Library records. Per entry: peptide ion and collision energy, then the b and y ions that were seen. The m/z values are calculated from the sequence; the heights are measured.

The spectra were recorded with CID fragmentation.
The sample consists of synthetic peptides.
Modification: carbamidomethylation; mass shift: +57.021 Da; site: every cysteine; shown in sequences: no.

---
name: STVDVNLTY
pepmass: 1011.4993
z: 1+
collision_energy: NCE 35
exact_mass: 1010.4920
mz: [283.1288, 288.1554, 396.2129, 403.1823, 502.2508, 510.2558, 609.3243, 616.2937, 724.3512, 729.3777, 823.4196, 830.4254, 924.4673]
intensity: [1, 1, 1, 6, 13, 13, 5, 14, 6, 100, 6, 82, 1]
ann: ["y2", "b3", "y3", "b4", "b5", "y4", "y5", "b6", "y6", "b7", "y7", "b8", "y8"]

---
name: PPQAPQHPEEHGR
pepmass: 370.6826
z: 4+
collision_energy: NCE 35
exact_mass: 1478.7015
mz: [166.7522, 175.1190, 185.1033, 195.1128, 232.1404, 242.1173, 249.6246, 287.8036, 314.1459, 323.1714, 330.4898, 362.6723, 362.8407, 378.6930, 386.5197, 394.2085, 416.8634, 427.2194, 429.2059, 431.2017, 435.8705, 461.5569, 491.2613, 491.7407, 495.2310, 498.2419, 543.7574, 556.2620, 579.2759, 619.3198, 627.2845, 643.3052, 724.3373, 756.3787, 861.3962, 989.4548, 1086.5076]
intensity: [1, 2, 5, 2, 14, 3, 9, 5, 1, 3, 4, 66, 66, 6, 2, 9, 6, 1, 1, 22, 1, 100, 2, 30, 1, 6, 13, 8, 11, 16, 4, 2, 6, 3, 1, 1, 1]
ann: ["y4^3", "y1", "y3^2", "b2", "y2", "y6^3", "y4^2", "y7^3", "y5^2", "b3", "y8^3", "y6^2", "y9^3", "b7^2", "y10^3", "b4", "b11^3", "b8^2", "y11^3", "y7^2", "b12^3", "y12^3", "b5", "b9^2", "y8^2", "y4", "y9^2", "b10^2", "y10^2", "b6", "y5", "y11^2", "y6", "b7", "y7", "y8", "y9"]

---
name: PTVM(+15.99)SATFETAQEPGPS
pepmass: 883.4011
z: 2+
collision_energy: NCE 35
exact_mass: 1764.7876
mz: [260.1241, 298.1761, 357.1768, 445.2115, 486.2195, 532.2436, 603.2807, 614.2780, 685.3151, 704.3284, 786.3629, 851.3968, 915.4054, 980.4393, 1062.4739, 1081.4871, 1152.5242, 1163.5215, 1234.5586, 1280.5828, 1321.5907, 1409.6254, 1468.6261, 1506.6781, 1563.6996]
intensity: [2, 1, 51, 3, 13, 1, 6, 9, 18, 7, 31, 17, 23, 30, 13, 20, 15, 14, 1, 26, 4, 100, 2, 1, 4]
ann: ["y3", "b3", "y4", "b4", "y5", "b5", "b6", "y6", "y7", "b7", "y8", "b8", "y9", "b9", "y10", "b10", "b11", "y11", "y12", "b12", "y13", "b13", "y14", "b14", "b15"]

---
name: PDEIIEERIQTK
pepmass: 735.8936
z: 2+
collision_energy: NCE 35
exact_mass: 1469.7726
mz: [213.0870, 248.1605, 342.1296, 376.2191, 387.7271, 452.2484, 455.2137, 489.3031, 491.7456, 508.7904, 548.2877, 565.3324, 568.2977, 612.3170, 629.8537, 645.4042, 662.8408, 687.3672, 697.3403, 774.4468, 826.3829, 903.4894, 982.4840, 1016.5735, 1095.5681, 1129.6576, 1223.6266, 1258.7002, 1324.6743, 1373.7271]
intensity: [5, 7, 32, 5, 1, 1, 34, 7, 1, 3, 3, 10, 10, 10, 100, 30, 7, 18, 11, 34, 8, 63, 17, 69, 24, 15, 38, 7, 11, 3]
ann: ["b2", "y2", "b3", "y3", "y6^2", "y7^2", "b4", "y4", "b8^2", "y8^2", "b9^2", "y9^2", "b5", "b10^2", "y10^2", "y5", "b11^2", "y11^2", "b6", "y6", "b7", "y7", "b8", "y8", "b9", "y9", "b10", "y10", "b11", "y11"]

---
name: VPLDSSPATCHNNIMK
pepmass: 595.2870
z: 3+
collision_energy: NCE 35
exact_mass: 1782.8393
mz: [197.1284, 253.1438, 278.1533, 310.1653, 310.2125, 378.6947, 391.2374, 425.2395, 505.2803, 509.2339, 512.2715, 583.2690, 599.3035, 619.3232, 636.7948, 640.2904, 680.3109, 697.3119, 737.8243, 753.8539, 756.3821, 767.3934, 794.3663, 819.3741, 842.8927, 868.4411, 916.4128, 1017.4604, 1028.4717, 1088.4976, 1185.5503]
intensity: [4, 1, 3, 2, 2, 3, 3, 4, 2, 8, 2, 24, 1, 7, 6, 2, 24, 3, 61, 11, 8, 3, 100, 13, 33, 2, 2, 1, 1, 1, 1]
ann: ["b2", "y4^2", "y2", "y5^2", "b3", "y6^2", "y3", "b4", "y4", "y8^2", "b5", "b11^2", "b6", "y5", "y11^2", "b12^2", "y12^2", "b13^2", "y13^2", "b14^2", "y6", "b8", "y14^2", "b15^2", "y15^2", "b9", "y7", "y8", "b10", "y9", "y10"]

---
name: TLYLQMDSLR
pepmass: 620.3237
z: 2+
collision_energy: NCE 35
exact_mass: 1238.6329
mz: [175.1190, 215.1390, 288.2030, 311.1549, 375.1842, 375.2350, 378.2024, 431.7262, 490.2620, 491.2864, 513.2579, 569.7999, 749.3610, 750.3855, 862.4451, 865.4124, 952.4445, 1025.5084, 1065.5286, 1138.5925]
intensity: [1, 18, 4, 1, 28, 28, 34, 1, 26, 20, 78, 4, 77, 30, 61, 9, 3, 100, 4, 1]
ann: ["y1", "b2", "y2", "y5^2", "y6^2", "y3", "b3", "y7^2", "y4", "b4", "y8^2", "y9^2", "y6", "b6", "y7", "b7", "b8", "y8", "b9", "y9"]

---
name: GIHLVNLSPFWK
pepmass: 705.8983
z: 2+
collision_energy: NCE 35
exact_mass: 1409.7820
mz: [308.1717, 333.1921, 374.2292, 389.2183, 421.2558, 446.2398, 466.2716, 480.2605, 495.7740, 520.3242, 539.8058, 552.3160, 577.3133, 620.8455, 632.8455, 634.3671, 664.3453, 677.3875, 747.4512, 777.4294, 834.4832, 891.4723, 931.5359, 990.5407, 1078.6044, 1103.6248, 1240.6837, 1264.6837, 1353.7678]
intensity: [29, 6, 1, 1, 28, 1, 1, 3, 1, 28, 1, 1, 52, 100, 2, 10, 39, 3, 30, 14, 37, 62, 1, 76, 9, 43, 2, 9, 1]
ann: ["b3", "y2", "b7^2", "y6^2", "b4", "y7^2", "b9^2", "y3", "y8^2", "b5", "b10^2", "y9^2", "y4", "y10^2", "b11^2", "b6", "y5", "y11^2", "b7", "y6", "b8", "y7", "b9", "y8", "b10", "y9", "y10", "b11", "y11"]

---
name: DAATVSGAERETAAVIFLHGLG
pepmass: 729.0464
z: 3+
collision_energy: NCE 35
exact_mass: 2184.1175
mz: [246.1448, 258.1085, 322.1818, 359.1561, 378.7238, 383.2037, 428.2580, 458.2245, 496.2878, 499.2951, 544.2543, 545.2566, 549.8190, 594.7782, 602.2780, 614.3402, 630.2968, 643.3562, 665.8153, 673.3151, 692.3908, 715.3495, 756.4403, 771.8915, 792.4307, 802.3577, 820.9414, 845.4258, 855.5087, 864.4574, 901.9678, 913.9916, 926.5458, 958.4589, 964.5154, 970.4973, 997.5829, 999.0080, 1000.0340, 1055.5500, 1087.5015, 1098.6306, 1188.5491, 1227.6732, 1259.5862, 1330.6233, 1429.6918, 1802.9283]
intensity: [1, 1, 1, 1, 1, 4, 1, 1, 5, 2, 2, 1, 1, 9, 1, 3, 11, 15, 37, 5, 16, 20, 16, 30, 1, 2, 5, 17, 8, 12, 15, 3, 6, 1, 7, 27, 2, 100, 44, 2, 1, 1, 1, 1, 1, 1, 1, 1]
ann: ["y3", "b3", "y6^2", "b4", "y7^2", "y4", "y8^2", "b5", "y5", "y10^2", "b11^2", "b6", "y11^2", "b12^2", "b7", "y12^2", "b13^2", "y6", "b14^2", "b8", "y13^2", "b15^2", "y7", "b16^2", "y15^2", "b9", "y16^2", "b17^2", "y8", "y17^2", "b18^2", "y18^2", "y9", "b10", "y19^2", "b19^2", "y10", "b20^2", "y20^2", "b21^2", "b11", "y11", "b12", "y12", "b13", "b14", "b15", "b18"]

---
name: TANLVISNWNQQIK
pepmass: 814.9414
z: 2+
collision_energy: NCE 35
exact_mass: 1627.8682
mz: [260.1969, 287.1350, 388.2554, 400.2191, 499.2875, 509.2592, 516.3140, 612.3715, 630.3569, 671.8775, 699.4036, 728.8990, 764.4175, 930.4792, 999.5258, 1017.5112, 1113.5687, 1130.5953, 1229.6637, 1241.6273, 1342.7478, 1369.6859, 1482.7699]
intensity: [3, 5, 9, 12, 30, 1, 10, 30, 28, 6, 17, 10, 11, 36, 18, 100, 10, 85, 21, 14, 5, 13, 21]
ann: ["y2", "b3", "y3", "b4", "b5", "y8^2", "y4", "b6", "y5", "y11^2", "b7", "y12^2", "y13^2", "y7", "b9", "y8", "b10", "y9", "y10", "b11", "y11", "b12", "b13"]

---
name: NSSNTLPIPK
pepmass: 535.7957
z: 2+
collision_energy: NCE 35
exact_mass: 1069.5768
mz: [147.1128, 202.0822, 244.1656, 284.1969, 289.1143, 357.2496, 391.7422, 403.1572, 435.2582, 454.3024, 478.7742, 504.2049, 567.3865, 617.2889, 668.4341, 714.3417, 782.4771, 827.4258, 869.5091, 924.4785, 956.5411]
intensity: [1, 25, 87, 1, 9, 5, 2, 12, 4, 100, 23, 20, 35, 29, 54, 3, 75, 83, 55, 4, 2]
ann: ["y1", "b2", "y2", "y5^2", "b3", "y3", "y7^2", "b4", "y8^2", "y4", "y9^2", "b5", "y5", "b6", "y6", "b7", "y7", "b8", "y8", "b9", "y9"]

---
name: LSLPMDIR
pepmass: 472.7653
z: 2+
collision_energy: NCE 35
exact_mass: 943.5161
mz: [175.1190, 201.1234, 288.2030, 314.2074, 316.1653, 372.7073, 403.2299, 411.2602, 416.2233, 534.2704, 542.3007, 631.3232, 657.3276, 744.4073, 770.4117, 831.4393]
intensity: [1, 7, 15, 6, 10, 42, 1, 1, 1, 2, 1, 100, 10, 20, 1, 4]
ann: ["y1", "b2", "y2", "b3", "y5^2", "y6^2", "y3", "b4", "y7^2", "y4", "b5", "y5", "b6", "y6", "b7", "y7"]

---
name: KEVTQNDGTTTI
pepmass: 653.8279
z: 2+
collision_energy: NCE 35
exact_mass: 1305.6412
mz: [233.1496, 258.1448, 334.1973, 357.2133, 408.1983, 435.2449, 458.2609, 487.2329, 492.2664, 537.7567, 586.3195, 588.2806, 607.2933, 700.3624, 721.3363, 815.3893, 849.3948, 872.4108, 950.4425, 973.4585, 1049.5110, 1074.5062, 1175.5538]
intensity: [44, 6, 17, 44, 1, 4, 26, 7, 13, 7, 37, 46, 15, 20, 38, 35, 21, 10, 52, 57, 9, 100, 5]
ann: ["y2", "b2", "y3", "b3", "b7^2", "y4", "b4", "b9^2", "y5", "b10^2", "b5", "b11^2", "y6", "b6", "y7", "b7", "y8", "b8", "y9", "b9", "y10", "b10", "b11"]